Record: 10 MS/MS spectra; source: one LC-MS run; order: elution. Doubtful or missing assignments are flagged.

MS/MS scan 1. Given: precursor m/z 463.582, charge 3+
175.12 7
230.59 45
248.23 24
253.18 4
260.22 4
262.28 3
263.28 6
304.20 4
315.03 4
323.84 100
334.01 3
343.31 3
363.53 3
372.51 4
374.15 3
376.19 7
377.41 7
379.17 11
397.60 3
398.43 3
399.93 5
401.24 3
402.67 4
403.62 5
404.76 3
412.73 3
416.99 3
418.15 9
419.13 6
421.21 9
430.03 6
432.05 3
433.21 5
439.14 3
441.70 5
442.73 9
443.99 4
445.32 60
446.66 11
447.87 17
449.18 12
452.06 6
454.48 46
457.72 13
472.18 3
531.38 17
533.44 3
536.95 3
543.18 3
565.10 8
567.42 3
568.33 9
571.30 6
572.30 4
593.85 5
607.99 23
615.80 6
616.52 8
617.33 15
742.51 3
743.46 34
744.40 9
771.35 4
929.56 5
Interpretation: (tmt)-STLPDADRER
Chance of being right: 0.90
PTMs: a TMT 6/10/11-plex tag on the N-terminus; Protein: Alpha-actinin-4 (ACTN4, O43707); Protein's organism: Homo sapiens; Measured neutral mass: 1387.724 Da
Fragment ions: 175.12 -> y1, 230.59 -> y3(2+), 304.20 -> y2, 323.84 -> y5(2+), 418.15 -> b2, 457.72 -> prec-H2O(3+), 531.38 -> b3, 536.95 -> y9(2+), 607.99 -> b9(2+), 743.46 -> b5, 744.40 -> b5 13C, 929.56 -> b7

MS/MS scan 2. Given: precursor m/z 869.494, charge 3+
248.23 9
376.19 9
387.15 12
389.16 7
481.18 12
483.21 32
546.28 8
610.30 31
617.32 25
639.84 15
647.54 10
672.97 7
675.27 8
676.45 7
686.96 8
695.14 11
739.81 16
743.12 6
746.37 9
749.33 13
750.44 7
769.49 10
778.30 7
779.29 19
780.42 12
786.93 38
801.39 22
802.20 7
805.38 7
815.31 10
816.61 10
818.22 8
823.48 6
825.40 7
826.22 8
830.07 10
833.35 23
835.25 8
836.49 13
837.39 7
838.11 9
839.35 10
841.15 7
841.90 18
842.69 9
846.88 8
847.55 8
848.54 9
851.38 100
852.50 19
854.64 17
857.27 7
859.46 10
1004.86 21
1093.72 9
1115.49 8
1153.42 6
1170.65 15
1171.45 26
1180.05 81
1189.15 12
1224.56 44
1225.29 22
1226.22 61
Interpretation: not identified
Measured neutral mass: 2605.460 Da

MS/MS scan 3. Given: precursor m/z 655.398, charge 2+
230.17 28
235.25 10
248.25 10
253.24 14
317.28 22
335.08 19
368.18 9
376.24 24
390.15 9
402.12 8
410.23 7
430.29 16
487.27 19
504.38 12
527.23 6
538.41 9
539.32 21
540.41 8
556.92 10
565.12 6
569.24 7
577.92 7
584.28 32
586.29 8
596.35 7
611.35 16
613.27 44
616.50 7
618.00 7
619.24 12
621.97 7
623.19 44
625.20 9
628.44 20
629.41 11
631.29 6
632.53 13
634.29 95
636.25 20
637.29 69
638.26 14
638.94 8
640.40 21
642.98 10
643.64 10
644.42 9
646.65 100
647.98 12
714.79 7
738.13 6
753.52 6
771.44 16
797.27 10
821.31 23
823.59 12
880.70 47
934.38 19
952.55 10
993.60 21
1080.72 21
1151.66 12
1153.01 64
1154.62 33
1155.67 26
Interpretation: (tmt)-SLGK(ac)NYK(tmt)
Chance of being right: 0.70
Runners-up: anything else (confidence 0.30)
Measured neutral mass: 1308.781 Da
Fragment ions: 317.28 -> b1, 376.24 -> y1, 430.29 -> b2, 487.27 -> b3, 539.32 -> y2, 540.41 -> y2 13C, 640.40 -> b4-NH3, 646.65 -> prec-H2O(2+), 753.52 -> b5-H2O, 771.44 -> b5, 823.59 -> y4, 880.70 -> y5, 934.38 -> b6, 993.60 -> y6

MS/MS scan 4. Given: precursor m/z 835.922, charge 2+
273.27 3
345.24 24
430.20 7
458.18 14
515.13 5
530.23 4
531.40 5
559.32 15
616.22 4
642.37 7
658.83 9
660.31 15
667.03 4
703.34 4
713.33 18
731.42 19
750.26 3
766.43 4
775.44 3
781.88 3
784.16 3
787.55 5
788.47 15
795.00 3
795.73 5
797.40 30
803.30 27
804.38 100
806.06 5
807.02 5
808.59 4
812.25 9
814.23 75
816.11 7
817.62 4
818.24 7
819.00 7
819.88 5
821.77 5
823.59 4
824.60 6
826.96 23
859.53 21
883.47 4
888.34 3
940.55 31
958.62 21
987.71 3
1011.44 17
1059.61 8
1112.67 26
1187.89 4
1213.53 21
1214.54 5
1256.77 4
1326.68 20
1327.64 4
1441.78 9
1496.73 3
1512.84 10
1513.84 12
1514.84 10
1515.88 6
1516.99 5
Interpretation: no reliable match
Measured neutral mass: 1669.829 Da

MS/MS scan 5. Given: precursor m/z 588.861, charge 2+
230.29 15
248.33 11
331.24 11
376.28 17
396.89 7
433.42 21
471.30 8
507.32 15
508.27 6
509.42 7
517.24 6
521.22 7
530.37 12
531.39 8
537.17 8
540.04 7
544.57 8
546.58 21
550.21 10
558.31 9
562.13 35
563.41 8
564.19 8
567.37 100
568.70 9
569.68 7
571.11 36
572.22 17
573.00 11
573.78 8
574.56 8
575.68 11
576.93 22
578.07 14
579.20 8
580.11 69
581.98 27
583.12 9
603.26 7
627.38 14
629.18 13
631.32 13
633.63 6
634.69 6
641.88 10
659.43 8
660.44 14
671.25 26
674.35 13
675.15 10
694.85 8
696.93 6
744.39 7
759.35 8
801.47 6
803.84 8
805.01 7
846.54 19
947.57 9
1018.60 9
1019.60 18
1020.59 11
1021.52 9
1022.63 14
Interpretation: unidentified
Measured neutral mass: 1175.707 Da

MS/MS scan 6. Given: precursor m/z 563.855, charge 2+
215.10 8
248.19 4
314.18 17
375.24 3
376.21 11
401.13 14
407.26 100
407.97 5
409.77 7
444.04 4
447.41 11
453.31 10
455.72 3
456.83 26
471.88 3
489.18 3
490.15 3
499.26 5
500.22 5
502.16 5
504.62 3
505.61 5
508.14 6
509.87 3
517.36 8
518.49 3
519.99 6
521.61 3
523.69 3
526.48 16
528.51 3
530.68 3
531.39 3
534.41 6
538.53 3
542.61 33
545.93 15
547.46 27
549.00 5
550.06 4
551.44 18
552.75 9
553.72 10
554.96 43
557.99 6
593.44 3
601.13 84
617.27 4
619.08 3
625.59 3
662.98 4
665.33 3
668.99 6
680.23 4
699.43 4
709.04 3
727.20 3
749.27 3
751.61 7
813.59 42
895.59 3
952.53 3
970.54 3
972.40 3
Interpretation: none found
Measured neutral mass: 1125.695 Da

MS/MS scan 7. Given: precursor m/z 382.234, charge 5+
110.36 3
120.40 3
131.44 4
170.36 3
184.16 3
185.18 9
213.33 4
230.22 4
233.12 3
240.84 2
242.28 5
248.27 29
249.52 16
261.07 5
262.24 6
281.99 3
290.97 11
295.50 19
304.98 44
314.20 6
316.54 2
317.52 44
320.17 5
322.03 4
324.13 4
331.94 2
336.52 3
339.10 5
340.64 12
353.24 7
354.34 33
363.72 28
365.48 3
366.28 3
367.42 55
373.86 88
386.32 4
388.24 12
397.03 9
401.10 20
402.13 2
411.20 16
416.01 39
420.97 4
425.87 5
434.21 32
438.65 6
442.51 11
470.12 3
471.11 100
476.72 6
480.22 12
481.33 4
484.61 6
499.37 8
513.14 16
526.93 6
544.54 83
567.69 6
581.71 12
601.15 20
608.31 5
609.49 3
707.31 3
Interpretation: none found
Measured neutral mass: 1906.134 Da

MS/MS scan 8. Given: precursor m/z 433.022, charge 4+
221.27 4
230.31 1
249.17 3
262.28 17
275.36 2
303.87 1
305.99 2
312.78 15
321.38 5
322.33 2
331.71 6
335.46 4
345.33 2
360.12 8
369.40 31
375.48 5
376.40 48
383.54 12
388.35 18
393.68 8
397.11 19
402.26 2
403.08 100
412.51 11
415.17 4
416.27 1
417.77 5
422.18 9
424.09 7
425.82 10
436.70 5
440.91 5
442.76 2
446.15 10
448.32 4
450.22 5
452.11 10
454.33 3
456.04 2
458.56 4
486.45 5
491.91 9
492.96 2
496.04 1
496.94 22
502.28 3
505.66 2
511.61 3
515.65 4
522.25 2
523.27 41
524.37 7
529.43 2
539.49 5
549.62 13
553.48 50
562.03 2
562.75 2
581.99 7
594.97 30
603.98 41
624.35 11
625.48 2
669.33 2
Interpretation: unknown
Measured neutral mass: 1728.059 Da

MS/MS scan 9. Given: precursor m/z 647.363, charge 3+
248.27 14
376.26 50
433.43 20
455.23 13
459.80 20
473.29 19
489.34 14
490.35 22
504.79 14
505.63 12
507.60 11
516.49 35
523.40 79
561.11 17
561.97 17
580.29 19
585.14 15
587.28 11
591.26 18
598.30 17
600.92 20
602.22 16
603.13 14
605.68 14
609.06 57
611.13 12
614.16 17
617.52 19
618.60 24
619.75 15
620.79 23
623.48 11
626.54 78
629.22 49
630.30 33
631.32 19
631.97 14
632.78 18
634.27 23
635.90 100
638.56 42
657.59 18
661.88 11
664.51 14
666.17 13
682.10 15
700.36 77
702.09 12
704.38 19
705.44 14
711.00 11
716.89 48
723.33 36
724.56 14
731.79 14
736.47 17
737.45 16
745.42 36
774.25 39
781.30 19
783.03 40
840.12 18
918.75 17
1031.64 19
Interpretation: (tmt)-ITPYDVQLGYSVLSR
Chance of being right: 0.60
Runners-up: anything else (confidence 0.40)
Measured neutral mass: 1939.067 Da
Fragment ions: 523.40 -> b3-H2O or b7(2+), 580.29 -> b8(2+), 609.06 -> b9(2+), 700.36 -> y12(2+), 704.38 -> b4, 781.30 -> y7, 840.12 -> b13(2+)

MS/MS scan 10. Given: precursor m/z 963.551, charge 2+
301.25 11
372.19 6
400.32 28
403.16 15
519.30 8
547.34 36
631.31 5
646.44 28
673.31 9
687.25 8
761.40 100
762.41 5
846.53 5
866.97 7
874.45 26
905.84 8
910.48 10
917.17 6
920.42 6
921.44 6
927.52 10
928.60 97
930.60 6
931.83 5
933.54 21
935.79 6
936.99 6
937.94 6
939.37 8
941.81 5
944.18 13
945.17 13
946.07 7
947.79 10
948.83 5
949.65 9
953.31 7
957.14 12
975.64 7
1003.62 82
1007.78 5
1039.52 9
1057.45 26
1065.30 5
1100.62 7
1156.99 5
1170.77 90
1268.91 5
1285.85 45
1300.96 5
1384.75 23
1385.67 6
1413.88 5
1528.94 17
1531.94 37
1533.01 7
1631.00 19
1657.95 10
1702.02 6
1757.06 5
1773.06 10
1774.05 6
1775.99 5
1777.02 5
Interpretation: unidentified
Measured neutral mass: 1925.087 Da

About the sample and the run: Species: Homo sapiens. Cell lysates digested, acetyl-lysine peptides enriched with an antibody, TMT-10plex labelled with a pooled bridge channel, analysed by LC-MS/MS on an Orbitrap Fusion. Experimental condition: material: cells; health: high grade serous ovarian cancer; extract: acetyl-lysine peptide enrichment (acetylome); multiplexed conditions: cell line pairs (platinum-sensitive and resistant), carboplatin 8 h, 24 h or vehicle, plus bridge channel. Enzyme: trypsin. Recorded with CID fragmentation (instrument: Orbitrap Fusion). Fragment m/z values are accurate only to about 0.5.